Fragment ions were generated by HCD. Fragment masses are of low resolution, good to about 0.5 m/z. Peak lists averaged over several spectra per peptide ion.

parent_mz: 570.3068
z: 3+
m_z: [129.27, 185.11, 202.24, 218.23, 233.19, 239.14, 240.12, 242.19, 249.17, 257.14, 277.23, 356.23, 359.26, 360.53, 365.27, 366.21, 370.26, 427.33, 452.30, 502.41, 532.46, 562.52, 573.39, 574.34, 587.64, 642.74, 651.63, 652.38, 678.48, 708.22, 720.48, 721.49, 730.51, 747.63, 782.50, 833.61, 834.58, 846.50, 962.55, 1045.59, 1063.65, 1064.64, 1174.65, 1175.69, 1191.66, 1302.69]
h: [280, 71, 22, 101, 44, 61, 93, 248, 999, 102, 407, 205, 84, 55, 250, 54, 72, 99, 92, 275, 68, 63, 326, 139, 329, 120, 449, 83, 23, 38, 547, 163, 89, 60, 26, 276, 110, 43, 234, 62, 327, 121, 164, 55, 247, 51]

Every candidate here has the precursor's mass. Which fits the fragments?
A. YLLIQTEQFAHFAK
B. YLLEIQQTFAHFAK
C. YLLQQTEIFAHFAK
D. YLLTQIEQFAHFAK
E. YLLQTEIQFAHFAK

YLLQQTEIFAHFAK (C).

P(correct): 99%
Fragment assignments: {"249.17": "a2", "720.48": "y6", "651.63": "y11-H2O(2+)", "277.23": "b2", "1063.65": "y9", "573.39": "y5", "129.27": "y1-H2O", "833.61": "y7", "502.41": "y4", "365.27": "y3", "1191.66": "y10", "962.55": "y8", "1174.65": "y10-NH3", "721.49": "y6 iso1", "574.34": "y5 iso1", "1064.64": "y9 iso1", "834.58": "y7 iso1", "218.23": "y2", "730.51": "b6-NH3", "532.46": "y9(2+)", "1045.59": "y9-H2O", "747.63": "b6", "1175.69": "y10-NH3 iso1", "366.21": "y3 iso1", "1302.69": "y11-NH3"}